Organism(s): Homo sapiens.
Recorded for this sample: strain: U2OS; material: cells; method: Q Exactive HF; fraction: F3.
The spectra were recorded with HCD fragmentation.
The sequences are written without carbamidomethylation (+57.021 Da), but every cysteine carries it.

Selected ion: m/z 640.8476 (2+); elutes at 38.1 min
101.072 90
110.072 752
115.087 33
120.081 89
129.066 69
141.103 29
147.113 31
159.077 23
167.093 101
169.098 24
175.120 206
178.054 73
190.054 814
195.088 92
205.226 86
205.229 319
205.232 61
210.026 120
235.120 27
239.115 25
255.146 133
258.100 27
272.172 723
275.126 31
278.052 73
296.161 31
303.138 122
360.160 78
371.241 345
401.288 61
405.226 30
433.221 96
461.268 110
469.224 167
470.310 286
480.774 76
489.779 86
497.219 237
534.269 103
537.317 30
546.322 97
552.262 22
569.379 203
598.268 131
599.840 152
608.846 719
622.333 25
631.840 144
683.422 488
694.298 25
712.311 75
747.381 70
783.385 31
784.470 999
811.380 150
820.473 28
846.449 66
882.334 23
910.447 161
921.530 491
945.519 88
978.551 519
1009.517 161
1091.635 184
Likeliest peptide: [+42.0106]-M[+15.9949]IGHTNVVVPR
Est. probability: 99%
Formula: C55H93N17O16S | Calculated mass: 1279.6707 Da | Precursor error: +7.8 ppm | Neutral mass: 1279.681 Da | Residues the ladder does not order: none
Annotated peaks:
110.072 H immonium
167.093 internal GH-CO
175.120 y1+
190.054 b1+
195.088 internal GH
239.115 internal HT
255.146 y2-NH3+
272.172 y2+
296.161 b3-CH4SO+
303.138 b2+
360.160 b3+
371.241 y3+
433.221 b4-CH4SO+
461.268 y8++
469.224 a4+
470.310 y4+
480.774 y9-H2O++
489.779 y9++
497.219 b4+
534.269 b5-CH4SO+
537.317 y10-H2O++
546.322 y10++
569.379 y5+
598.268 b5+
608.846 p-CH4SO++
631.840 p-H2O++
683.422 y6+
694.298 b6-H2O+
712.311 b6+
747.381 b7-CH4SO+
783.385 a7+
784.470 y7+
811.380 b7+
846.449 b8-CH4SO+
910.447 b8+
921.530 y8+
945.519 b9-CH4SO+
978.551 y9+
1009.517 b9+
1091.635 y10+